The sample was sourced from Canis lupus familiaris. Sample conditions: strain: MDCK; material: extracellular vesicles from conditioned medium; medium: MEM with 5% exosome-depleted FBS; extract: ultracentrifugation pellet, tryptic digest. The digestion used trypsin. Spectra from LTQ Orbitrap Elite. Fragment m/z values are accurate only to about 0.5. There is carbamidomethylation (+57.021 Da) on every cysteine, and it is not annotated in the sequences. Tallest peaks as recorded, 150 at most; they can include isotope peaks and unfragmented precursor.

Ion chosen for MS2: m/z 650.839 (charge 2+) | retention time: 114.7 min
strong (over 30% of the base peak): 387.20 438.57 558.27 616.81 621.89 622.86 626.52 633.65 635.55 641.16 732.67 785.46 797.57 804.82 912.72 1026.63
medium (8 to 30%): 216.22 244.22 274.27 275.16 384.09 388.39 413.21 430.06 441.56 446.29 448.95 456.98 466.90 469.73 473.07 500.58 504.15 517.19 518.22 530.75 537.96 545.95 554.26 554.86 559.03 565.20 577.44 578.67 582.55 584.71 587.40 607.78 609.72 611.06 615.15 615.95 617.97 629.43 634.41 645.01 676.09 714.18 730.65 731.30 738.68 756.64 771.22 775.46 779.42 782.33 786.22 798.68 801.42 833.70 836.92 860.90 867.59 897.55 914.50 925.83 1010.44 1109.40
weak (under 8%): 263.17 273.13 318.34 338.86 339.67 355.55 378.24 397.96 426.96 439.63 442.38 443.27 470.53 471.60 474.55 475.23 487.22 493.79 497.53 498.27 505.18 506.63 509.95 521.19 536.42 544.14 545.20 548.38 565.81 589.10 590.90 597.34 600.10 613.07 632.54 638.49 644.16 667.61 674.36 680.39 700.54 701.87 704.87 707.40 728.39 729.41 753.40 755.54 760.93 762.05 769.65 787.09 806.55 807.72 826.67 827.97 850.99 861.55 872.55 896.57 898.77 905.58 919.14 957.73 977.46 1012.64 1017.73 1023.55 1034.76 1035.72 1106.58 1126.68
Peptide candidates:
#1 NCNDPLSILVR (prob. 0.99)
PTMs: only the fixed ones
Chemical formula: C54H93N17O18S
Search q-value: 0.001
Order not shown by the fragments: N1-C2
Peak labels: 274.27 y2+, 387.20 y3+, 388.39 y3+ 13C, 456.98 y8++, 487.22 b4-NH3+, 500.58 y4+, 504.15 b4+, 505.18 b4+ 13C, 587.40 y5+, 700.54 y6+, 714.18 b6+, 797.57 y7+, 798.68 y7+ 13C, 801.42 b7+, 912.72 y8+, 914.50 b8+, 1010.44 b9-NH3+, 1026.63 y9+, 1126.68 b10+